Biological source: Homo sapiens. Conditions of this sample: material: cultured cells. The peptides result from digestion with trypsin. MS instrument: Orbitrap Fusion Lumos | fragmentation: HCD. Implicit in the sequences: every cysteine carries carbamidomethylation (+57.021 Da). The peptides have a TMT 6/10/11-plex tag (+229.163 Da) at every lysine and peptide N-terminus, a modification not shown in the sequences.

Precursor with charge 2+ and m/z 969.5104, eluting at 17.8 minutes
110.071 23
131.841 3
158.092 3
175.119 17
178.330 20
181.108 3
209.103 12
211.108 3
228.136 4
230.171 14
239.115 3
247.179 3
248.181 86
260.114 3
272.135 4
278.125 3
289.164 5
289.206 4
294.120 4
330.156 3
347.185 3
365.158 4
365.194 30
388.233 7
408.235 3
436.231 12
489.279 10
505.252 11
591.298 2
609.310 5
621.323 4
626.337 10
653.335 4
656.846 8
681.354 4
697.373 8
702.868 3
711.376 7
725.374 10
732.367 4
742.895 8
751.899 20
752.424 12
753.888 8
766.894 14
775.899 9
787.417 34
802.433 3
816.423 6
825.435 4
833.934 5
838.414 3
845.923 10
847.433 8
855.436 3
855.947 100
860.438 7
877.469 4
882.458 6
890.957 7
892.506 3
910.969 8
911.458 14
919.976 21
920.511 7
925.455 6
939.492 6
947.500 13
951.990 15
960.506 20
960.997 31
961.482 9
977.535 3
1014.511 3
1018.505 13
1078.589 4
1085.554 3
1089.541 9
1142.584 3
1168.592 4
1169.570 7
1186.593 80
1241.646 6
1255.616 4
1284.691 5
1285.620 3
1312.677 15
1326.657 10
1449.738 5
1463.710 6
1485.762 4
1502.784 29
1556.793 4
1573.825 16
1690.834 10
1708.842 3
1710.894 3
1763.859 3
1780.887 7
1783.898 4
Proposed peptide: VQHASPAGTYAHTVNR (99%)
Molecular formula: C81[13C]4H133N26[15N]O25
Calculated mass: 1937.0070 Da
Precursor error: -0.4 ppm
Matched intensity: 40%
Backbone bonds with an ion: 11 of 15
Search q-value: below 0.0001
Peak assignments:
1186.593 y11
960.997 precursor-NH3(2+)
110.071 imm(H)
960.506 precursor-H2O(2+)
175.119 y1
1312.677 b11
230.171 cleaved tag
766.894 b13-H2O(2+)
1018.505 y9
752.424 b5
1326.657 y13-H2O
626.337 y5
489.279 y4
725.374 b12(2+)
961.482 y8
1089.541 y10
775.899 b13(2+)
697.373 y6
656.846 b11(2+)
860.438 y7
1169.570 y11-NH3
388.233 y3
920.511 b7
816.423 b14-H2O(2+)
1241.646 b10
882.458 b15(2+)
1463.710 y14-H2O
1449.738 b12
1284.691 a11
289.164 y2
609.310 y5-NH3
1168.592 y11-H2O
825.435 b14(2+)
1255.616 y12-H2O
621.323 b10(2+)
732.367 y14-H2O(2+)
1078.589 b9
272.135 y2-NH3
158.092 y1-NH3
977.535 b8